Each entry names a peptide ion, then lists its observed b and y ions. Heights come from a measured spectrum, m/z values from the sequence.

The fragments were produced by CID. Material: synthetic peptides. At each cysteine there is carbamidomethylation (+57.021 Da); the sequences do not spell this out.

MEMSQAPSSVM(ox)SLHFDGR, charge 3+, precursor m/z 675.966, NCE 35
232.14	9	y(2)
247.62	1	y(4)^2+
261.09	18	b(2)
347.17	3	y(3)
392.13	5	b(3)
416.21	1	y(7)^2+
479.16	5	b(4)
489.73	2	y(8)^2+
494.24	4	y(4)
582.78	3	y(10)^2+
607.22	9	b(5)
626.29	6	y(11)^2+
631.29	8	y(5)
710.34	60	y(13)^2+
744.38	2	y(6)
766.83	6	b(14)^2+
774.37	22	y(14)^2+
775.31	4	b(7)
817.88	50	y(15)^2+
831.41	4	y(7)
883.40	100	y(16)^2+
897.88	9	b(16)^2+
926.39	1	b(17)^2+
947.92	13	y(17)^2+
949.38	6	b(9)
978.45	3	y(8)
1077.51	2	y(9)

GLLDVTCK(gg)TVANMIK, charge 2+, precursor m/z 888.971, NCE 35
260.20	3	y(2)
284.20	4	b(3)
391.24	16	y(3)
399.22	14	b(4)
498.29	23	b(5)
501.26	3	b(8)^2+
505.28	42	y(4)
509.79	2	y(8)^2+
551.78	2	b(9)^2+
576.32	62	y(5)
589.80	3	y(9)^2+
599.34	11	b(6)
601.32	2	b(10)^2+
636.83	3	b(11)^2+
640.33	23	y(10)^2+
675.39	38	y(6)
689.86	35	y(11)^2+
693.86	3	b(12)^2+
747.38	31	y(12)^2+
759.37	32	b(7)
776.43	59	y(7)
803.92	60	y(13)^2+
815.92	9	b(14)^2+
860.46	23	y(14)^2+
1001.51	28	b(8)
1018.57	27	y(8)
1102.56	18	b(9)
1178.60	43	y(9)
1201.62	33	b(10)
1272.66	32	b(11)
1279.65	100	y(10)
1378.72	13	y(11)
1386.70	13	b(12)
1493.75	8	y(12)
1517.75	13	b(13)
1630.83	18	b(14)

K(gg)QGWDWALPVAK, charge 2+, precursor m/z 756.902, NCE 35
218.15	4	y(2)
317.22	3	y(3)
371.20	19	b(2)
392.74	1	y(7)^2+
414.27	100	y(4)
428.23	6	b(3)
458.21	3	b(6)^2+
527.36	18	y(5)
543.29	2	y(9)^2+
550.27	2	b(8)^2+
571.80	2	y(10)^2+
598.39	17	y(6)
614.30	16	b(4)
635.83	4	y(11)^2+
648.33	4	b(10)^2+
683.85	9	b(11)^2+
729.33	36	b(5)
784.47	30	y(7)
899.50	30	y(8)
915.41	12	b(6)
986.45	17	b(7)
1085.58	13	y(9)
1099.53	88	b(8)
1142.60	92	y(10)
1270.66	3	y(11)
1295.65	9	b(10)
1366.69	7	b(11)

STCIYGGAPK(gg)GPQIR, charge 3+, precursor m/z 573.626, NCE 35
175.12	1	y(1)
189.09	4	b(2)
349.12	5	b(3)
406.74	2	y(6)^2+
455.27	100	y(7)^2+
462.20	6	b(4)
490.79	4	y(8)^2+
513.31	8	y(4)
519.30	5	y(9)^2+
547.81	33	y(10)^2+
603.78	2	b(11)^2+
625.27	4	b(5)
629.34	44	y(11)^2+
682.29	1	b(6)
685.88	39	y(12)^2+
739.31	2	b(7)
765.90	67	y(13)^2+
810.35	9	b(8)
812.47	2	y(6)
909.53	6	y(7)

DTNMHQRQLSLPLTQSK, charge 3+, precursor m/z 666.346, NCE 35
217.08	4	b(2)
234.14	2	y(2)
331.12	9	b(3)
337.20	16	y(6)^2+
362.20	4	y(3)
364.15	2	b(6)^2+
393.74	17	y(7)^2+
437.26	4	y(8)^2+
442.20	11	b(7)^2+
462.17	4	b(4)
463.25	13	y(4)
506.22	45	b(8)^2+
562.77	87	b(9)^2+
576.34	13	y(5)
599.22	20	b(5)
606.28	60	b(10)^2+
635.88	32	y(11)^2+
673.39	100	y(6)
699.91	56	y(12)^2+
711.35	4	b(12)^2+
727.28	12	b(6)
767.89	59	b(13)^2+
768.44	30	y(13)^2+
786.47	24	y(7)
818.42	9	b(14)^2+
833.96	29	y(14)^2+
873.50	77	y(8)
882.45	15	b(15)^2+
883.38	6	b(7)
890.98	35	y(15)^2+
925.96	12	b(16)^2+
986.59	15	y(9)
1011.44	4	b(8)
1114.65	11	y(10)
1124.53	5	b(9)
1211.56	2	b(10)
1324.64	18	b(11)